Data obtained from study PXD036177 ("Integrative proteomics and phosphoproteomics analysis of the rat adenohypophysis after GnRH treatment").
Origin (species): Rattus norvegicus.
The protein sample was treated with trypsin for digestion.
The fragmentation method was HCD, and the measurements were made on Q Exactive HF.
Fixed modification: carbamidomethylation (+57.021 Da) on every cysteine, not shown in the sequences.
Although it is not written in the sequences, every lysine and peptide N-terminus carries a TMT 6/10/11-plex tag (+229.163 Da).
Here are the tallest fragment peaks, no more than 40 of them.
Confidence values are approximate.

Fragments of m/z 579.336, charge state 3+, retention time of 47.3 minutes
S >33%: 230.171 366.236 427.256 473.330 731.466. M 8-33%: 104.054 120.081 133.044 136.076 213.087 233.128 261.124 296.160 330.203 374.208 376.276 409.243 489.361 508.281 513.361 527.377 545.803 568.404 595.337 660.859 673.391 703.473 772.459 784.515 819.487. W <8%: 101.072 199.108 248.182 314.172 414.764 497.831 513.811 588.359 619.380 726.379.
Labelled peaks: y1 at 376.276, y2 at 473.330, y3 at 588.359, b3 at 513.361, b4 at 673.391, b5 at 772.459, imm Q at 101.072, imm F at 120.081, imm C(cam) at 133.044, whole tag at 230.171
ID: LGICVTQFDPK, confident, 99%
Elemental formula: C73[13C]8H132N16[15N]2O21S; Intensity explained: 29%; Backbone bonds with an ion: 6 of 10; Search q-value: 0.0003